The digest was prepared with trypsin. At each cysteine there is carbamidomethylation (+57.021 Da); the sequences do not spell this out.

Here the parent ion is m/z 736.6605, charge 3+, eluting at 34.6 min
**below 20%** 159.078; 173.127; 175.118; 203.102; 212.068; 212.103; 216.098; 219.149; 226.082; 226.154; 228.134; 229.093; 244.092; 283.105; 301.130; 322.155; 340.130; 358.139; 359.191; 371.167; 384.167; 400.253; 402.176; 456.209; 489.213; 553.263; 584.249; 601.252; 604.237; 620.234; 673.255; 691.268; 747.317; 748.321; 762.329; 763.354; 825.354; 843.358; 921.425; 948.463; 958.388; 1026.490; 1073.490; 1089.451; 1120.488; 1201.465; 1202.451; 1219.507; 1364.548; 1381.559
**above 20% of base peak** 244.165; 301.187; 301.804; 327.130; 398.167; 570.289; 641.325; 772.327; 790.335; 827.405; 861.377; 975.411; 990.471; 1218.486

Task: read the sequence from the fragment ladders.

Charge 3+ and m/z 736.6605 put the neutral mass of the precursor at 2206.960 Da.

Series: y; read from: C-terminus; start: water plus a proton (19.018):
y2 244.165: +225.147 = a gap, perhaps K + P
y3 359.191: +115.026 = D
y5 570.289: +211.098 = a gap, perhaps N + P
y6 641.325: +71.036 = A
y7 827.405: +186.080 = W
y8 990.471: +163.066 = Y
Difference between MH+ and the last y ion: 1217.50 = a gap of unknown composition

b series, read from the N-terminus, starting from a proton (1.007):
b? 402.176: +401.169 = a gap of unknown composition
b? 489.213: +87.037 = S
b? 604.237: +115.024 = D
b? 691.268: +87.031 = S
b? 790.335: +99.067 = V
b? 861.377: +71.042 = A
b? 975.411: +114.034 = N
b? 1089.451: +114.040 = N
b? 1218.486: +129.035 = E
b? 1381.559: +163.073 = Y

The steps fix [gap 401.169]SDSVANNEYWA[gap 211.098]D[gap 225.147], where a mass stands for residues that they leave open.

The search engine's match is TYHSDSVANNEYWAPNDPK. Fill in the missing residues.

401.169 = TYH (calculated 401.170)
211.098 = PN (calculated 211.096)
225.147 = PK (calculated 225.148)
Peptide mass: 2206.956 Da (calculated).

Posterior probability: 0.99
Ions assigned: 570.29 y5 | 641.33 y6 | 244.17 y2 | 827.41 y7 | 327.13 PND internal | 990.47 y8 | 772.33 b7-H2O | 861.38 b8 | 975.41 b9 | 398.17 APND internal | 790.34 b7 | 1218.49 b11 | 691.27 b6 | 1381.56 b12 | 244.09 NE internal | 843.36 b8-H2O | 226.15 y2-H2O | 1089.45 b10 | 402.18 b3 | 229.09 NN internal | 553.26 y5-NH3 | 604.24 b5 | 226.08 NE-H2O internal | 359.19 y3 | 1201.47 b11-NH3 | 673.26 b6-H2O | 1364.55 b12-NH3 | 456.21 y4-NH3 | 958.39 b9-NH3 | 301.13 YH internal | 384.17 b3-H2O | 212.10 PN internal | 489.21 b4 | 216.10 NE-CO internal